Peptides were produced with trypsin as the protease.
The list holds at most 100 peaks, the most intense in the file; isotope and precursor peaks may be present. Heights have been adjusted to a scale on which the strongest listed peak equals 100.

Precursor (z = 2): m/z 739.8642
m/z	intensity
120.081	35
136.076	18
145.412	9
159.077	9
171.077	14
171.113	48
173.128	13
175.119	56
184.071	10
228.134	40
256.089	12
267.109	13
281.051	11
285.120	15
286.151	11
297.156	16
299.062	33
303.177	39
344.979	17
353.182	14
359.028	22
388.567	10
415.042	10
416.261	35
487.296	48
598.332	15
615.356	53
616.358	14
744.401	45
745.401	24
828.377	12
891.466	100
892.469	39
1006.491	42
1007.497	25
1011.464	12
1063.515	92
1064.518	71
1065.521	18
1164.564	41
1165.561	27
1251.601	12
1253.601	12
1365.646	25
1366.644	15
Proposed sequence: LGGSTGDFEQAIQR, probability 99%
Mods: none
Calculated monoisotopic mass: 1477.7161 Da
Precursor mass error: -1.5 ppm
Intensity explained: 79%
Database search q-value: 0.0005
Stretches of unproven order: none
Interpreted peaks: 175.119 is y1, 303.177 is y2, 416.261 is y3, 487.296 is y4, 615.356 is y5, 744.401 is y6, 891.466 is y7, 1006.491 is y8, 1063.515 is y9, 1164.564 is y10, 1251.601 is y11, 1365.646 is y13, 171.113 is b2, 228.134 is b3, 286.151 is y2-NH3, 598.332 is y5-NH3, 297.156 is b4-H2O, 159.077 is int. TG, 120.081 is imm F, 616.358 is y5 M+1, 745.401 is y6 M+1, 892.469 is y7 M+1, 1007.497 is y8 M+1, 1064.518 is y9 M+1, 1065.521 is y9 M+2, 1165.561 is y10 M+1, 1366.644 is y13 M+1